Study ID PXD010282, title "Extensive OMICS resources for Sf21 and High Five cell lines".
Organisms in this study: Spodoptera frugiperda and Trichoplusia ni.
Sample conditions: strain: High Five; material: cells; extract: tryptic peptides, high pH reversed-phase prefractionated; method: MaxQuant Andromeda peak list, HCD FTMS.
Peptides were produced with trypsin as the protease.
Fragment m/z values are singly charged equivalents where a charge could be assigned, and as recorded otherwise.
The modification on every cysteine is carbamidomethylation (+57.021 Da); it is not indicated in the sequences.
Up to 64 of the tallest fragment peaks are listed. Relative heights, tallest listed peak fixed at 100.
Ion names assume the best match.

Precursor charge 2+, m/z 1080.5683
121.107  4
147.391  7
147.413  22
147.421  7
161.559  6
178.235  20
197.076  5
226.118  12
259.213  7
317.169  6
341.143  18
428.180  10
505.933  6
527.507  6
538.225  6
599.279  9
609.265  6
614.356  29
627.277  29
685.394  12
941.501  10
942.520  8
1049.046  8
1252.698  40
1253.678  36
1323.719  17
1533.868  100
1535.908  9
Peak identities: 226.118 -> internal-PQ | 428.180 -> b(4) | 538.225 -> b(6)-H2O | 599.279 -> a(7) | 609.265 -> b(7)-H2O | 614.356 -> y(6) | 627.277 -> b(7) | 685.394 -> y(7) | 941.501 -> y(10) | 1252.698 -> y(13) | 1323.719 -> y(14) | 1533.868 -> y(16)
ID: SPQDAGAPIAPTIGAQAPVEAAK - very likely
PTMs: none | Precursor error: -0.1 ppm | Intensity explained: 62% | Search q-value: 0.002 | Protein's organism: Trichoplusia ni | Observed mass: 2159.122 Da | Specificity: one end was not made by the enzyme | Residues whose order the peaks leave open: S1-D4, A5-A7, P8-I9, P11-I13, G14-Q16, P18-K23